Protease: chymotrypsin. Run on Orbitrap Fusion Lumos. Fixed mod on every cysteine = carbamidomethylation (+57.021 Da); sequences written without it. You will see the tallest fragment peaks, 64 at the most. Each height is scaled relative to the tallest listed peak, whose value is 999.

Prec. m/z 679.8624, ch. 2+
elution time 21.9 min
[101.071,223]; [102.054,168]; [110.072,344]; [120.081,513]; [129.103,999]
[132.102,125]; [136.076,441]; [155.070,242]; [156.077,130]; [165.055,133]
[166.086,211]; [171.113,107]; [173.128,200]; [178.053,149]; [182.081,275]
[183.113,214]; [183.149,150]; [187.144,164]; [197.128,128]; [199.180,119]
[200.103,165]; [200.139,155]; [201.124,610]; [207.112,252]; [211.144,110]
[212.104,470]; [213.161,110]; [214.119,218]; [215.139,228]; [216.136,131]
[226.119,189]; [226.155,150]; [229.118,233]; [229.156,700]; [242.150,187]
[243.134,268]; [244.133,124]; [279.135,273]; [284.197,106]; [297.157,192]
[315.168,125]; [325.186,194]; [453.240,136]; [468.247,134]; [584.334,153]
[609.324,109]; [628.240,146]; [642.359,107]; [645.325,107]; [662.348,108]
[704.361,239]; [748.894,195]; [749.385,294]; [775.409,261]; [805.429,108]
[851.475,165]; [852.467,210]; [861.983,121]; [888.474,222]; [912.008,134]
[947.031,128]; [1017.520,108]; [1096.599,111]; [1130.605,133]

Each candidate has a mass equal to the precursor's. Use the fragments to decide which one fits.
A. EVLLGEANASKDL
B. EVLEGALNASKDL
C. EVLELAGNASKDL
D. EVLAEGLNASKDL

EVLELAGNASKDL, option C. Matched b and y ions per candidate: 4 for A, 5 for B, 8 for C and 4 for D.

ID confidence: 0.99
Peak annotations: 102.054 [a1] | 132.102 [y1] | 201.124 [a2] | 229.118 [b2] | 315.168 [y6-H2O^2+] | 453.240 [b4-H2O] | 584.334 [b5] | 704.361 [y7] | 775.409 [y8] | 888.474 [y9] | 1017.520 [y10] | 1130.605 [y11]